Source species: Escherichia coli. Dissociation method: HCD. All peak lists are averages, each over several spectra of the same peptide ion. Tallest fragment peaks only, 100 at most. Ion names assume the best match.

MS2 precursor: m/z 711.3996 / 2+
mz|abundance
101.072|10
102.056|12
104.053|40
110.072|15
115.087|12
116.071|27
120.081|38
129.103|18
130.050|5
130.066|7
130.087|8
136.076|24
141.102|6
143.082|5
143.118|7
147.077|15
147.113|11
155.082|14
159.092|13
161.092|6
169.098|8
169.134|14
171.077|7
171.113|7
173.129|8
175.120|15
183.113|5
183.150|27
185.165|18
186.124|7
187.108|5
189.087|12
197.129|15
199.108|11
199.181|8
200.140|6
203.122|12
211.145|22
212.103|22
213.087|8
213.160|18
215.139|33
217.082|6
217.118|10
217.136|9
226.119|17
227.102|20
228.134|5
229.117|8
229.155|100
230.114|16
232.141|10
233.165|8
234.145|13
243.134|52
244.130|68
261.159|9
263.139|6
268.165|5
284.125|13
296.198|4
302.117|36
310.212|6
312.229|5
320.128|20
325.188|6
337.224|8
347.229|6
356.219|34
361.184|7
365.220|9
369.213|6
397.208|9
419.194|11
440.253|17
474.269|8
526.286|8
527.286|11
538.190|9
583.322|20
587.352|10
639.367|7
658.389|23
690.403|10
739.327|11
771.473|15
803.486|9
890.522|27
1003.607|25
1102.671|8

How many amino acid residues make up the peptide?
Its length is 13 residues.

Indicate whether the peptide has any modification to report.
Negative.

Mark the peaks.
m/z 102.056: imm E
m/z 104.053: imm M
m/z 129.103: y(1)-H2O
m/z 130.087: y(1)-NH3
m/z 147.113: y(1)
m/z 161.092: a(2)
m/z 171.077: b(2)-H2O
m/z 189.087: b(2)
m/z 217.118: y(2)-NH3
m/z 234.145: y(2)
m/z 302.117: b(3)-H2O
m/z 320.128: b(3)
m/z 347.229: y(3)
m/z 419.194: b(4)
m/z 690.403: y(6)
m/z 803.486: y(7)
m/z 890.522: y(8)
m/z 1003.607: y(9)
m/z 1102.671: y(10)

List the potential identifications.
STMVLSLTELISK
Assignment confidence: 99%

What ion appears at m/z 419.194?
m/z 419.194, ion b(4), the first 4 residues (STMV), charge 1+.

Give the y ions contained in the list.
y1, y2, y3, y6, y7, y8, y9 and y10.

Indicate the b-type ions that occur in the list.
b2, b3 and b4.